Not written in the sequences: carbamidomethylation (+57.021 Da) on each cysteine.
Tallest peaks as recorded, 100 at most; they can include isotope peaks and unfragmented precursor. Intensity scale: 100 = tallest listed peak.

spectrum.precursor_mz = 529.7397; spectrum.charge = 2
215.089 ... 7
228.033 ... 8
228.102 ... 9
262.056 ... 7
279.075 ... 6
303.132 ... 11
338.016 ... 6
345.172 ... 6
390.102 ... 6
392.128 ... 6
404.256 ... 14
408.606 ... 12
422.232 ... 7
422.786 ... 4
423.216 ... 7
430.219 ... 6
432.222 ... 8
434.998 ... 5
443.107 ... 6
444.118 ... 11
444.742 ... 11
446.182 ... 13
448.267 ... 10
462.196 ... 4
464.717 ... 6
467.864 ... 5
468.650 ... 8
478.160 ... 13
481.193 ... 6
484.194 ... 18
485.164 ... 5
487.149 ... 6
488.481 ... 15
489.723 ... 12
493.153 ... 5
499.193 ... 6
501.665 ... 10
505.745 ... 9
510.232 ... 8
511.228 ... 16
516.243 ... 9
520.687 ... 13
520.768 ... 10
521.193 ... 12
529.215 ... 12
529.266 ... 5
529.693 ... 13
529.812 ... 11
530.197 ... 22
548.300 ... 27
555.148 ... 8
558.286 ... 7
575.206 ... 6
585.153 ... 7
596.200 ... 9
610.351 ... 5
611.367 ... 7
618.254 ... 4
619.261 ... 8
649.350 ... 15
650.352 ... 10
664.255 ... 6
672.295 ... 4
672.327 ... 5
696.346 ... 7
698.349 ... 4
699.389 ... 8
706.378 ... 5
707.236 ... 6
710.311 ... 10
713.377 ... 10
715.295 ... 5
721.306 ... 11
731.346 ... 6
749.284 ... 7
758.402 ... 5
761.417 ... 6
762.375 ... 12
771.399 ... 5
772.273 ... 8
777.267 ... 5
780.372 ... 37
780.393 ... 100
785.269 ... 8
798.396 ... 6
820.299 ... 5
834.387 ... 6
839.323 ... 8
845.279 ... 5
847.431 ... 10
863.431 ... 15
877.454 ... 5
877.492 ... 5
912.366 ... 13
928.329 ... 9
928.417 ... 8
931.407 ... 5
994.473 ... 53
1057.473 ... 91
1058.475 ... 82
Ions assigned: 404.256 [y4], 493.153 [b4-H2O], 548.300 [y6], 649.350 [y7], 650.352 [y7 iso1], 762.375 [y8-H2O], 780.393 [y8], 863.431 [y9-CH4SO], 912.366 [b9], 1058.475 [precursor]
Candidate peptides: {"MM[Oxidation]MTSGSAVK": 0.65, "M[Oxidation]MMTSGSAVK": 0.30}
Source protein: ADP,ATP carrier protein (ABT, P27080); Organism: Chlamydomonas reinhardtii

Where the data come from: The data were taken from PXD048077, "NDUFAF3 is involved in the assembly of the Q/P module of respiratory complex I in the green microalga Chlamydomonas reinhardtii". The sample was taken from Chlamydomonas reinhardtii. The sample: material: purified mitochondria; extract: immunoprecipitation eluate. Digestion protease: trypsin. The instrument used was Q Exactive.